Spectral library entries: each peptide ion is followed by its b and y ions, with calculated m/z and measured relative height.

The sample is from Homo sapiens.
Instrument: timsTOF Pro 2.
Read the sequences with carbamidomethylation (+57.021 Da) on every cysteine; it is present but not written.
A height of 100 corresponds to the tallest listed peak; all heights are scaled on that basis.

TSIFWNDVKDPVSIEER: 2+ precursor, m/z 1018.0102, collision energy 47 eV
'633.320','62.0' (y5)
'829.441','72.2' (y7)
'944.468','100.0' (y8)
'1206.579','32.9' (b10)
'1286.659','25.3' (y11)
'1402.700','31.6' (b12)
'1586.781','60.7' (y13)

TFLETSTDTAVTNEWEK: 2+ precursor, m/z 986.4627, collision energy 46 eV
'362.207','56.7' (b3)
'462.235','42.3' (y3)
'491.250','52.9' (b4)
'591.277','53.9' (y4)
'592.298','69.2' (b5)
'679.330','76.0' (b6)
'705.320','95.2' (y5)
'780.377','49.0' (b7)
'806.368','71.1' (y6)
'895.404','23.1' (b8)
'905.436','94.2' (y7)
'976.473','36.5' (y8)
'996.452','54.8' (b9)
'1067.489','100.0' (b10)
'1077.521','78.9' (y9)
'1166.558','25.0' (b11)
'1192.548','18.3' (y10)
'1267.605','89.4' (b12)
'1293.596','77.9' (y11)
'1380.628','59.6' (y12)
'1381.648','57.7' (b13)
'1481.675','51.9' (y13)
'1510.691','25.0' (b14)
'1610.718','59.6' (y14)
'1696.770','20.2' (b15)

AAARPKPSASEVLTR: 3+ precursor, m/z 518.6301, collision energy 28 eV
'370.220','48.3' (b4)
'389.251','68.7' (y3)
'425.748','48.3' (b9^2)
'469.264','51.7' (b10^2)
'480.261','60.5' (y9^2)
'488.319','40.1' (y4)
'533.786','40.8' (b11^2)
'583.320','49.0' (b12^2)
'595.367','100.0' (b6)
'617.362','49.0' (y5)
'639.862','83.7' (b13^2)
'690.386','48.3' (b14^2)
'692.420','40.8' (b7)
'704.394','69.4' (y6)
'706.404','50.3' (y13^2)
'741.923','64.0' (y14^2)
'775.431','70.1' (y7)
'779.452','38.1' (b8)
'850.489','19.0' (b9)
'862.463','54.4' (y8)
'959.516','25.2' (y9)
'1066.564','38.8' (b11)
'1087.611','17.7' (y10)
'1184.663','17.0' (y11)

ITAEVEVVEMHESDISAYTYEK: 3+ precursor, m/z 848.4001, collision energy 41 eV
'286.176','22.2' (b3)
'415.219','43.1' (b4)
'439.219','30.7' (y3)
'514.287','45.8' (b5)
'540.266','34.0' (y4)
'643.330','20.9' (b6)
'684.329','32.7' (b12^2)
'703.330','26.1' (y5)
'721.825','99.4' (y12^2)
'742.398','36.6' (b7)
'774.367','61.4' (y6)
'787.346','19.6' (y13^2)
'851.867','15.7' (y14^2)
'861.399','65.4' (y7)
'901.401','47.1' (y15^2)
'920.935','26.8' (b17^2)
'950.935','79.1' (y16^2)
'974.483','36.6' (y8)
'1015.457','85.6' (y17^2)
'1052.991','51.0' (b19^2)
'1064.991','49.0' (y18^2)
'1101.550','44.4' (b10)
'1129.512','39.2' (y19^2)
'1165.031','100.0' (y20^2)
'1176.542','37.9' (y10)
'1215.554','98.0' (y21^2)
'1305.584','17.7' (y11)
'1442.643','36.6' (y12)
'1573.684','5.9' (y13)

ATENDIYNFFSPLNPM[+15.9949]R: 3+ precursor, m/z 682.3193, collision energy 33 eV
'372.197','100.0' (y6^2)
'419.207','62.4' (y3)
'531.205','65.0' (b5)
'533.250','64.1' (y4)
'701.335','7.7' (y11^2)
'743.387','63.2' (y6)
'830.419','55.5' (y7)
'921.395','56.4' (b8)
'977.487','34.2' (y8)
'1068.463','39.3' (b9)
'1124.556','62.4' (y9)

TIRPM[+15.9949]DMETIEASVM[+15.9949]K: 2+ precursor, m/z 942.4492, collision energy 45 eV
'371.240','100.0' (b3)
'393.217','48.7' (y3)
'480.249','66.9' (y4)
'551.286','57.4' (y5)
'680.328','26.1' (y6)
'730.355','67.8' (b6)
'861.396','44.3' (b7)
'990.438','35.6' (b8)
'1091.486','7.8' (b9)
'1154.543','31.3' (y10)
'1204.570','7.8' (b10)
'1333.613','8.7' (b11)
'1404.650','39.1' (b12)
'1416.605','8.7' (y12)
'1513.658','20.9' (y13)

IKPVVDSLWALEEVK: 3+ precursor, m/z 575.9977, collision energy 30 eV
'326.705','51.1' (b6^2)
'339.239','29.0' (b3)
'370.221','94.3' (b7^2)
'375.224','51.7' (y3)
'438.307','39.2' (b4)
'504.266','57.4' (y4)
'617.350','54.5' (y5)
'652.403','31.8' (b6)
'688.388','78.4' (y6)
'739.435','32.4' (b7)
'742.903','72.2' (y13^2)
'852.519','88.6' (b8)
'874.467','100.0' (y7)
'1038.598','36.4' (b9)
'1074.583','26.7' (y9)
'1109.635','40.3' (b10)

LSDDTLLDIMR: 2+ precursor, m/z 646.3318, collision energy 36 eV
'201.123','33.9' (b2)
'306.159','47.3' (y2)
'316.150','26.9' (b3)
'419.243','47.9' (y3)
'431.177','23.1' (b4)
'532.225','33.3' (b5)
'534.270','51.6' (y4)
'645.309','28.5' (b6)
'647.354','70.9' (y5)
'758.393','25.8' (b7)
'760.439','100.0' (y6)
'861.486','49.5' (y7)
'873.420','13.4' (b8)
'976.513','64.0' (y8)
'986.504','23.1' (b9)
'1091.540','86.6' (y9)
'1178.572','45.2' (y10)

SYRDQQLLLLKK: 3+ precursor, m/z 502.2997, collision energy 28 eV
'307.734','74.3' (y5^2)
'364.276','24.0' (y6^2)
'388.292','39.7' (y3)
'389.678','97.8' (b6^2)
'407.204','45.8' (b3)
'446.220','61.5' (b7^2)
'501.376','30.2' (y4)
'522.231','14.5' (b4)
'614.460','11.2' (y5)
'627.898','41.9' (y10^2)
'650.289','100.0' (b5)
'727.544','43.6' (y6)
'778.348','46.9' (b6)
'855.603','12.3' (y7)
'891.432','36.3' (b7)

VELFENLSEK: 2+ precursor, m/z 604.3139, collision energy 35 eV
'229.118','88.4' (b2)
'342.202','55.8' (b3)
'590.314','100.0' (y5)
'719.357','52.3' (y6)
'732.356','62.8' (b6)
'866.425','96.5' (y7)
'979.509','72.1' (y8)

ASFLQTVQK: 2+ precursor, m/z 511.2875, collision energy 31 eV
'275.171','42.9' (y2)
'374.240','29.3' (y3)
'475.287','100.0' (y4)
'603.346','52.9' (y5)
'648.335','31.9' (b6)
'716.430','65.4' (y6)
'863.499','23.0' (y7)
'950.531','12.6' (y8)

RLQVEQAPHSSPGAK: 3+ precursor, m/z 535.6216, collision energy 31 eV
'372.224','31.2' (y4)
'377.714','37.1' (b6^2)
'390.704','100.0' (y8^2)
'459.256','12.4' (y5)
'497.319','30.1' (b4)
'530.288','70.4' (b9^2)
'546.288','26.9' (y6)
'604.307','74.2' (y12^2)
'617.320','41.4' (b11^2)
'626.362','47.3' (b5)
'683.347','23.7' (y7)
'694.357','33.3' (b13^2)
'754.421','21.0' (b6)
'780.400','78.0' (y8)
'825.458','13.4' (b7)
'851.437','46.8' (y9)
'1059.569','24.2' (b9)
'1108.538','18.8' (y11)

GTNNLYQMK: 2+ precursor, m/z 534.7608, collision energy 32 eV
'406.212','81.5' (y3)
'500.246','100.0' (b5)
'569.275','58.0' (y4)
'682.359','61.7' (y5)
'796.402','54.3' (y6)
'910.445','67.9' (y7)
'922.409','48.1' (b8)